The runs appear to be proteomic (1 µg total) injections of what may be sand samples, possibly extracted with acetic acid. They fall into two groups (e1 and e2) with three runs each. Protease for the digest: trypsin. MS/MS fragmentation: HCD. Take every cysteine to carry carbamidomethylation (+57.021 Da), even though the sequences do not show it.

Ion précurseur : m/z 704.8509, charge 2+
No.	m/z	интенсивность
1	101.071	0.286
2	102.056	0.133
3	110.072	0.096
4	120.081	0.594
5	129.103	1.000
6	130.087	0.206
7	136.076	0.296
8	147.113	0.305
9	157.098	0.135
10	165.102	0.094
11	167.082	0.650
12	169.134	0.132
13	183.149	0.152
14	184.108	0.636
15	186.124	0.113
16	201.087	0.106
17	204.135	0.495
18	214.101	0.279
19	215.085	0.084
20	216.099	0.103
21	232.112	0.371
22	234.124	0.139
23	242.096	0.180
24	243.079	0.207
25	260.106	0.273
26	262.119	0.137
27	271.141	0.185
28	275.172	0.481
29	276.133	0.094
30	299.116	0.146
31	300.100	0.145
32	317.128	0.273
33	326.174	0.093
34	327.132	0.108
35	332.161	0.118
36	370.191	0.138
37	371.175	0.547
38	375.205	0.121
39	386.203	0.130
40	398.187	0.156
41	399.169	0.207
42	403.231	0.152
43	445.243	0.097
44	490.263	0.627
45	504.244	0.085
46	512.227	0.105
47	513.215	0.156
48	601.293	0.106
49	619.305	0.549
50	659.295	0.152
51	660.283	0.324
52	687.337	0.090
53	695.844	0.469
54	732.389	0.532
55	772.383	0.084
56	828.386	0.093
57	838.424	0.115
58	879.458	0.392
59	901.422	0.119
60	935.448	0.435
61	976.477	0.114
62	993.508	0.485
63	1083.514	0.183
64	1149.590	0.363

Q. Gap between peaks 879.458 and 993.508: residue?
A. Observed difference: 114.050. Matching residue: asparagine (N). Residue mass: 114.043.

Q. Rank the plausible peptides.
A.
* QMGVNFLESQAGK - firm, 99%

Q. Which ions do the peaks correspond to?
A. {"101.071": "a1", "102.056": "immonium E", "120.081": "immonium F", "129.103": "y1-H2O", "130.087": "y1-NH3", "147.113": "y1", "157.098": "int(GV)", "186.124": "y2-H2O", "204.135": "y2", "216.099": "int(SQ)", "232.112": "a2", "234.124": "int(NF-CO)", "242.096": "b2-H2O", "243.079": "b2-NH3", "260.106": "b2", "262.119": "int(NF)", "271.141": "int(GVN)", "275.172": "y3", "299.116": "b3-H2O", "300.100": "b3-NH3", "317.128": "b3", "375.205": "int(NFL)", "386.203": "y4-NH3", "398.187": "b4-H2O", "399.169": "b4-NH3", "403.231": "y4", "490.263": "y5", "504.244": "int(NFLE)", "512.227": "b5-H2O", "513.215": "b5-NH3", "601.293": "y6-H2O", "619.305": "y6", "659.295": "b6-H2O", "660.283": "b6-NH3", "695.844": "precursor-H2O 2+", "732.389": "y7", "772.383": "b7-H2O", "879.458": "y8", "901.422": "b8-H2O", "976.477": "y9-NH3", "993.508": "y9", "1149.590": "y11"}

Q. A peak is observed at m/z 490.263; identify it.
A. m/z 490.263 = y5; the last 5 residues (SQAGK), charge 1+.

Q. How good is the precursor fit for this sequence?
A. Calculated m/z 704.8481 implies an error of +4.0 ppm.

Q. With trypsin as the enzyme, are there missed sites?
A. None present.